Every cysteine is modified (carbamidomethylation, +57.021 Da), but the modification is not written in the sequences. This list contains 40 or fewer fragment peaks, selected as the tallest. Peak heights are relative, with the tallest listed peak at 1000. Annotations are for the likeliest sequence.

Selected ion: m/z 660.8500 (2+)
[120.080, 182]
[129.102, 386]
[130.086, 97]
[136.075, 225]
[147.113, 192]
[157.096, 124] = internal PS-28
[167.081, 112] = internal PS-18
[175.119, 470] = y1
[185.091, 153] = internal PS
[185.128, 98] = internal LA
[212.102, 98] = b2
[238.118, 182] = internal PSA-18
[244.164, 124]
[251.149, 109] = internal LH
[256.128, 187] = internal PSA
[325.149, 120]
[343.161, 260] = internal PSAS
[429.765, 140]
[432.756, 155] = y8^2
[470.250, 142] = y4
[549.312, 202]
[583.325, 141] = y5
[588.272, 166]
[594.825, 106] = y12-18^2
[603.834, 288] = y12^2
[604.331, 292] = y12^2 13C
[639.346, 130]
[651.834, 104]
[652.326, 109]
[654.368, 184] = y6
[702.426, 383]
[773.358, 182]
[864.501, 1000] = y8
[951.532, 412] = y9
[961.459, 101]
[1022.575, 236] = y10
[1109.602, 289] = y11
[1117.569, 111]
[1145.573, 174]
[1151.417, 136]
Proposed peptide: (carb)-APSASPLALHASR
Conf.: 99%
Mods: carbamylation on the N-terminus | Precursor error: -6.9 ppm | Intensity explained: 61% | Source protein: MICAL-like protein 1 (MICALL1, Q8N3F8) | Protein positions: 482-494 | Species: Homo sapiens | Precursor neutral mass: 1319.685 Da | Order taken from the database: P6-L7, H10-S12

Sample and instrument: Material from Homo sapiens was analysed. Proteins were cut into peptides with trypsin. The method of fragmentation was HCD.